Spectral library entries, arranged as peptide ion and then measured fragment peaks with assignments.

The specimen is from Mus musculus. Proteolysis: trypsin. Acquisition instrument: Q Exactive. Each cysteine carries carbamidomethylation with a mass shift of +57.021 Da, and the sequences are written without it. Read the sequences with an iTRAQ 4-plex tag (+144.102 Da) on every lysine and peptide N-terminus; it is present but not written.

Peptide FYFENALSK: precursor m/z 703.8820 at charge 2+
102.0550 15 imm E
110.0710 37
120.0810 59 imm F
136.0760 35 imm Y
145.1080 100 whole tag
158.0920 18
159.0920 38
174.0580 38
175.1190 87
201.1230 15
216.1820 19
232.1400 14
240.0870 15
244.1770 23
258.1940 28
291.2140 72 y1
292.1770 26 b1
303.1000 30
303.1200 66
308.1730 14
378.2460 35 y2
402.1900 16
417.2570 21
434.2010 20
491.3310 23 y3
533.2520 18
574.3220 17
631.3530 26
647.4180 14
664.3260 16
709.4120 17
750.3750 18
780.4500 16
805.4550 14 y6
872.5320 14
880.4040 15
972.4920 14
1149.5890 14
1261.5730 22
1262.6460 35
Reliability: 99%